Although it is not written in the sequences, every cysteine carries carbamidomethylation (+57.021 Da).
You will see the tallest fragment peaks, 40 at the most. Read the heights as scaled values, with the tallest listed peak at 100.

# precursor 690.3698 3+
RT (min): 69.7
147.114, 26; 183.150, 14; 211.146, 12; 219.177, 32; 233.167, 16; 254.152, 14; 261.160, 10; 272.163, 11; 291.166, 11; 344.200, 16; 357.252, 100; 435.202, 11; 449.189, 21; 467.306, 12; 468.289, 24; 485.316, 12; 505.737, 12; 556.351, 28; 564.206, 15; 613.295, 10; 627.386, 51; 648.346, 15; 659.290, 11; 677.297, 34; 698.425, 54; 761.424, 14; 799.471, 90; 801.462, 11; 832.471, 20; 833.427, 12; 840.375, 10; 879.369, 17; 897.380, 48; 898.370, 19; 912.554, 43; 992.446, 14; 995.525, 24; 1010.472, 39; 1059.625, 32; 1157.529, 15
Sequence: M[+15.9949]GGSSGALYGLFLTAAAQPLK (prob. 0.99)
Modifications: oxidation on M1
Precursor error: +10.3 ppm
Bonds covered: 12 of 20
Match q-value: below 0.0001
Species: Homo sapiens
Observed mass: 2068.088 Da
Ions assigned:
147.114  y1+
183.150  internal PL-CO
211.146  internal PL
233.167  internal LF-CO
261.160  internal LF
357.252  y3+
468.289  y4-NH3+
485.316  y4+
556.351  y5+
564.206  b7+
613.295  b8-CH4SO+
627.386  y6+
659.290  b8-H2O+
677.297  b8+
698.425  y7+
799.471  y8+
879.369  b10-H2O+
897.380  b10+
912.554  y9+
992.446  b11-H2O+
1010.472  b11+
1059.625  y10+
1157.529  b12+

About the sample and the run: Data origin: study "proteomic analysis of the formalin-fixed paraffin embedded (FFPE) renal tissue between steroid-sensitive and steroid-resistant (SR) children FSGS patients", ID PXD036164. The sample derives from Homo sapiens. FFPE sections deparaffinized (xylene, ethanol series), lysed/reduced/alkylated at 99°C, trypsin digested, C18 desalted; EASY-nLC 1200 C18 75 min gradient on Q Exactive HF-X, DDA, HCD. Recorded for this sample: material: kidney biopsy, formalin-fixed paraffin-embedded; clinical group: focal segmental glomerulosclerosis (children). The peptides come from proteins digested with trypsin. Ions fragmented via HCD.